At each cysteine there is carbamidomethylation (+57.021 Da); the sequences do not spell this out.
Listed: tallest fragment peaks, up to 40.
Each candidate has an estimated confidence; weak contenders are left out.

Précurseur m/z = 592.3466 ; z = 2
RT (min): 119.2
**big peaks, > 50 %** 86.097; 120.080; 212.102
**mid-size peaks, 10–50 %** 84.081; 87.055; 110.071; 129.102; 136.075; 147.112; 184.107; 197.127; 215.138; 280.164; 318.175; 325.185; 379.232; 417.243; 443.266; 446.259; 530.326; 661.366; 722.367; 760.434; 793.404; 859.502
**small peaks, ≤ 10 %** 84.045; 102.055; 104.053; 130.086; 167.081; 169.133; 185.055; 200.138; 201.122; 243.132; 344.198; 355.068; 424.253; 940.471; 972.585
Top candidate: PNIVVMLVGNK - very high
Calculated monoisotopic mass: 1182.6795 Da
Precursor error: -0.7 ppm
Explained intensity: 61%
Backbone bonds with an ion: 8 of 10
Protein: Ras-related protein Rab-25 (RAB25, A0A671W2J7)
Order taken from the database: P1-N2, G9-N10
Annotated peaks: b2 (212.10) | immonium L/I (86.10) | b3 (325.19) | y1-H2O (129.10) | y7 (760.43) | y3 (318.18) | y8 (859.50) | y1 (147.11) | immonium K-NH3 (84.08) | y4 (417.24) | y6 (661.37) | immonium N (87.06) | a2 (184.11) | y5 (530.33) | int(IVVM) (443.27) | y1-NH3 (130.09) | y9 (972.59) | b4 (424.25) | int(VML) (344.20) | immonium M (104.05)

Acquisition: Organism of origin: Sparus aurata. Experimental condition: material: skin mucus; treatment: hypoxia. Digestion was done with trypsin. The data come from Q Exactive.